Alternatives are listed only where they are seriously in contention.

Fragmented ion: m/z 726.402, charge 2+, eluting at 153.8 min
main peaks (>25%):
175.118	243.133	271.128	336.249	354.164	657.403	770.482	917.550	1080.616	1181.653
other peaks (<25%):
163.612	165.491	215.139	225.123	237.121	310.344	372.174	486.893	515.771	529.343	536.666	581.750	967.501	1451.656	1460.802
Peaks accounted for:
175.118	y1 +R
529.343	y4 +QLL
657.403	y5 +Q
770.482	y6 +I
917.550	y7 +F
1080.616	y8 +Y
1181.653	y9 +T
271.128	b2 +[+42.0106]-DI
372.174	b3 +T
354.164	b3-H2O
243.133	a2
215.139	internal-IT
Ranked matches:
1) [+42.0106]-DITYFIQQLLR - 0.99
Share of listed intensity explained: 81%; Bond coverage: 7 of 10; Precursor neutral mass: 1450.789 Da; Order not shown by the fragments: D1-I2, Q8-L10

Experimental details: The biological source of the sample is Homo sapiens. Sample conditions: material: monocyte culture supernatant (secretome); method: SDS-PAGE in-gel digest, nanoLC-MS/MS Q Exactive HCD, label-free. The digest was prepared with trypsin. Fragmentation mode: HCD.